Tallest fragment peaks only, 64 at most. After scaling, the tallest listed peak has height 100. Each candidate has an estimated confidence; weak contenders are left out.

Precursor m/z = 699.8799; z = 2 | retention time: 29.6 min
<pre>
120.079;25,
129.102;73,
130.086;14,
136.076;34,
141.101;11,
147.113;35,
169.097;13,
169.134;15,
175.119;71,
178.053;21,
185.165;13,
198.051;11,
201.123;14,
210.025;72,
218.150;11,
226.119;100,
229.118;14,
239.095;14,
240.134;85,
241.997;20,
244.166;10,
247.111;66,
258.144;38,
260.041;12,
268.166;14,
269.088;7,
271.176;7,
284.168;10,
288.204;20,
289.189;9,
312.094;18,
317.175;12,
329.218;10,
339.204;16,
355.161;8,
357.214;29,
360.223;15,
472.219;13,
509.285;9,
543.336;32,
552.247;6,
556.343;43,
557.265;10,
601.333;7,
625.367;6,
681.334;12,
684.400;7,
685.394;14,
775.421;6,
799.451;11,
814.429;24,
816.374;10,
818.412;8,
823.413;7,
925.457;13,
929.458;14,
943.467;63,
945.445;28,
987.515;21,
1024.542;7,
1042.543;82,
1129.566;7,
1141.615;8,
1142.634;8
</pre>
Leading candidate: GSIVVEEEPVAAAK (99%)
Protein match: K(+)-insensitive pyrophosphate-energized proton pump (hppA, A0A564ZGI0)
Protein positions: 753-766
Protein's organism: Candidatus Methylomirabilis
Neutral mass: 1397.745 Da
Residues whose order the peaks leave open: G1-I3, P9-V10
Fragment ions: y1-H2O 129.10, y1-NH3 130.09, y1 147.11, y2-NH3 201.12, y2 218.15, b3-H2O 240.13, b3 258.14, int(PVA) 268.17, y3-H2O 271.18, y3 289.19, a4 329.22, b4-H2O 339.20, b4 357.21, y4 360.22, y6 556.34, y7 685.39, y8 814.43, y9-H2O 925.46, y9 943.47, y10-H2O 1024.54, y10 1042.54, y11 1141.62

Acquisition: This sample is of Candidatus Methylomirabilis lanthanidiphila origin. Recorded for this sample: material: enriched S-layer patches from bioreactor enrichment culture; medium: nitrite mineral medium with methane; extract: S-layer enrichment (SDS boiling, ultracentrifugation). Digestion: trypsin. Spectra from Q Exactive.